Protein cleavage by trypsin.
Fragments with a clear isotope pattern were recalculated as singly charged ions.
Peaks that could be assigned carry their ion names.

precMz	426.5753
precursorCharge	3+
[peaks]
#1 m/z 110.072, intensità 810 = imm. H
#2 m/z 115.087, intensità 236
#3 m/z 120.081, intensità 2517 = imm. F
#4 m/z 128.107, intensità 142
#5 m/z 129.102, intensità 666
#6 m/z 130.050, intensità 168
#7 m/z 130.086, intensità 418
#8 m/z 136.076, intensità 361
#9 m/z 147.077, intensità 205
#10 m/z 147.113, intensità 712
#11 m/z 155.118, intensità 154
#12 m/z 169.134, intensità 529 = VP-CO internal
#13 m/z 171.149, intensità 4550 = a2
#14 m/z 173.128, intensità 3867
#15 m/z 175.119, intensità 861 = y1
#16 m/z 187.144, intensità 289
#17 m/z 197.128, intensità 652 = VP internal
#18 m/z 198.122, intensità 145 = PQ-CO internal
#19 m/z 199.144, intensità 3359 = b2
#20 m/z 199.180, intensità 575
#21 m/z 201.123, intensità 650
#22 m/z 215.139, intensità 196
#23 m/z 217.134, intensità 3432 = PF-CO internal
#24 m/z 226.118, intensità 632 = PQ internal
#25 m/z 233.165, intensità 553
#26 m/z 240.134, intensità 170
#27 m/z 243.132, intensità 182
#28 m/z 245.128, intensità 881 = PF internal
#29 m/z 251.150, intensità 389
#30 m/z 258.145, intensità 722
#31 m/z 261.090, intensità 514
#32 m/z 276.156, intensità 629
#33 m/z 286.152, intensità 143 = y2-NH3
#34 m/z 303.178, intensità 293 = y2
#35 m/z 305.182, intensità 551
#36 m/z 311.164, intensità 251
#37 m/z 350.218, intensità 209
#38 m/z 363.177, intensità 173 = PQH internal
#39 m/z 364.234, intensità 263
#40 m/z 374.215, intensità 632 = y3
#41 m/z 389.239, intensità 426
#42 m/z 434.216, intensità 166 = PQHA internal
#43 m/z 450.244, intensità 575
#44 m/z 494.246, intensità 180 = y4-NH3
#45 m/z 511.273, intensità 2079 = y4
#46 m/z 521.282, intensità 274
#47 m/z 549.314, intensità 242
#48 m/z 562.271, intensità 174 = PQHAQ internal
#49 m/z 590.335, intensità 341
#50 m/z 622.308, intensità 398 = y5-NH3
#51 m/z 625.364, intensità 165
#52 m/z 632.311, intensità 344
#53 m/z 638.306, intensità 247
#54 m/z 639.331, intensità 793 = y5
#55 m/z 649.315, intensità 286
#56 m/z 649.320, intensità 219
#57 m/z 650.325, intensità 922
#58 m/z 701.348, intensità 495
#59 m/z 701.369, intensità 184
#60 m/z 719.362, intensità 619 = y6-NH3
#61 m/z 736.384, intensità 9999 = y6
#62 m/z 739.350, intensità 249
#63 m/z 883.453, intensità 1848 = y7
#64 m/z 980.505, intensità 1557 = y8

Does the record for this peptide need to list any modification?
Modifications to report: none.

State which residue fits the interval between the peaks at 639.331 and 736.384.
That is a gap of 97.053, so it matches proline (P) (residue mass 97.053).

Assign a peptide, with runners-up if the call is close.
VVVPFPQHAQR - firm

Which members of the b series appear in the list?
b2.